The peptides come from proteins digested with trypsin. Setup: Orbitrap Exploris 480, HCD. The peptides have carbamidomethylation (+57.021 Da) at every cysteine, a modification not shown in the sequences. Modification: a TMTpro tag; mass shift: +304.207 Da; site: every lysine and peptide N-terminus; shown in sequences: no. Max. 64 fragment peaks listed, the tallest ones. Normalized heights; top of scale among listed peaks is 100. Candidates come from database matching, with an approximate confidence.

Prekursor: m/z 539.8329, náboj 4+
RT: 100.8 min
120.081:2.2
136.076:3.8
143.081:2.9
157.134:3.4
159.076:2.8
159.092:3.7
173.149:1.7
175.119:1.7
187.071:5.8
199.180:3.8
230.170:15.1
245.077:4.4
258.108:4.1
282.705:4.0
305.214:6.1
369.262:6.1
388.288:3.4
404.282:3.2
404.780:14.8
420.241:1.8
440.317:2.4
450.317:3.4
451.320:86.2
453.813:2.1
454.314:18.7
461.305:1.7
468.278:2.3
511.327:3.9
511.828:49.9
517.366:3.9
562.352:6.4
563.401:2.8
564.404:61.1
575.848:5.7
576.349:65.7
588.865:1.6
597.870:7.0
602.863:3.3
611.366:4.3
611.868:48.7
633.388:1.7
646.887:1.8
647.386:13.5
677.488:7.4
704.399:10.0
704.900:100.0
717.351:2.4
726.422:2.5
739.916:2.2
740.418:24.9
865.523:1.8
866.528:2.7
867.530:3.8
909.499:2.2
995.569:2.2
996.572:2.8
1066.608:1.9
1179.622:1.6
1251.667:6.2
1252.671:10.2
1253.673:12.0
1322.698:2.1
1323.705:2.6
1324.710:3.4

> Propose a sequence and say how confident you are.
KAVDEAADALLK
ID confidence: very strong

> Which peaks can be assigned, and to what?
143.081  int AA
159.076  int AD-CO
187.071  int AD
245.077  int DE
258.108  int AAD
282.705  y2++
305.214  intact tag
369.262  b1++
404.780  b2++
451.320  y1
454.314  b3++
511.828  b4++
564.404  y2
576.349  b5++
602.863  b6-H2O++
611.868  b6++
647.386  b7++
677.488  y3
704.900  b8++
740.418  b9++

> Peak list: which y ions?
y1, y2 and y3.

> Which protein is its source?
MICOS complex subunit MIC60 (IMMT, Q16891), residues 286 to 297.

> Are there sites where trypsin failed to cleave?
Missed after K1; count 1.

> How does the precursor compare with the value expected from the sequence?
The theoretical m/z is 539.8331, which gives an error of -0.4 ppm.